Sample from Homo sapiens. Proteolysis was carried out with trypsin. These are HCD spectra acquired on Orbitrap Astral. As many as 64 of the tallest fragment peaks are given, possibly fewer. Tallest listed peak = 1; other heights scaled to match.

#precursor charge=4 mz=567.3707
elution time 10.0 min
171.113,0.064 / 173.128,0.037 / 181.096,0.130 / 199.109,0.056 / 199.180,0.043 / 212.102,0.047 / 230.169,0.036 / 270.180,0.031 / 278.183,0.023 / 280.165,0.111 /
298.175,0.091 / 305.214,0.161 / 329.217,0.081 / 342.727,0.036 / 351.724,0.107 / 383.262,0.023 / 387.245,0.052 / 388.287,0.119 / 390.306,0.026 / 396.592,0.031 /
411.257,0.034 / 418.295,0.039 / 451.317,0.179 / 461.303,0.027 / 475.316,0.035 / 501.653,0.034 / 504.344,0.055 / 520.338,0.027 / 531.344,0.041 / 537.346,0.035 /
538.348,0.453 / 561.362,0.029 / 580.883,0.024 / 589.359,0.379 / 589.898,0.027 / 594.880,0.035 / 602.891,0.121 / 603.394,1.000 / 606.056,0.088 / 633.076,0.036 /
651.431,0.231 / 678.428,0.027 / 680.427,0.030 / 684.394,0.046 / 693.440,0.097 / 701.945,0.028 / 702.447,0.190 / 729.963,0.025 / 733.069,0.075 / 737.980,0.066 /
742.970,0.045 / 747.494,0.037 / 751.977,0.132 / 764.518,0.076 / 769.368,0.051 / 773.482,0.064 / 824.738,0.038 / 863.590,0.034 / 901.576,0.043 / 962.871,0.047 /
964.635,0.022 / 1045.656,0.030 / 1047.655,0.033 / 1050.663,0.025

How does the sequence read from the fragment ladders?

A neutral mass of 2265.454 Da follows from the precursor at m/z 567.3707 with charge 4+.

y series read C-terminus first; origin at water plus a proton (19.018):
y1 451.317: +432.299 = K(+304.21)
y2 538.348: +87.031 = S
y3 651.431: +113.083 = L/I
y4 764.518: +113.087 = L/I
y5 863.590: +99.072 = V
y6 964.635: +101.045 = T
Whole peptide (MH+) minus the last y ion: 1301.83 = unidentified residues

b fragments, read from the N-terminus, starting with one proton (1.007):
b1 418.295: +417.288 = L/I with the terminal +304.21
b2 475.316: +57.021 = G
b3 589.359: +114.043 = N
b4 702.447: +113.088 = L/I
b5 773.482: +71.035 = A

Given the precursor mass, the b ion at 773.482 and the y ion at 964.635 break bonds that are 529.35 apart: a gap that could be K(+304.21) + P

That gives [TMTpro]-LGNLA<gap 529.35>TVLLSK[TMTpro]; these steps do not settle the rest. I and L are not distinguished.

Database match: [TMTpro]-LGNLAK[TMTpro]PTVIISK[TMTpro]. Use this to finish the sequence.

K[TMTpro]P weighs 529.355, for the gap of 529.35.
Whole peptide: calculated 2265.461 Da, measured 2265.454.

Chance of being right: 0.99
Peak labels: {"internal PT-CO": 171.113, "internal PT-H2O": 181.096, "internal PT": 199.109, "internal PTV-H2O": 280.165, "internal PTV": 298.175, "whole tag": 305.214, "a1": 390.306, "internal PTVI": 411.257, "b1": 418.295, "y1": 451.317, "b2": 475.316, "internal AK[TMTpro]": 504.344, "y2-H2O": 520.338, "y7++": 531.344, "y2": 538.348, "a3": 561.362, "b3": 589.359, "b6-NH3++": 594.880, "b6++": 603.394, "y3": 651.431, "b8-H2O++": 693.440, "b4": 702.447, "b9-H2O++": 742.970, "y8++": 747.494, "b9++": 751.977, "y4": 764.518, "b5": 773.482, "y5": 863.590, "y6": 964.635}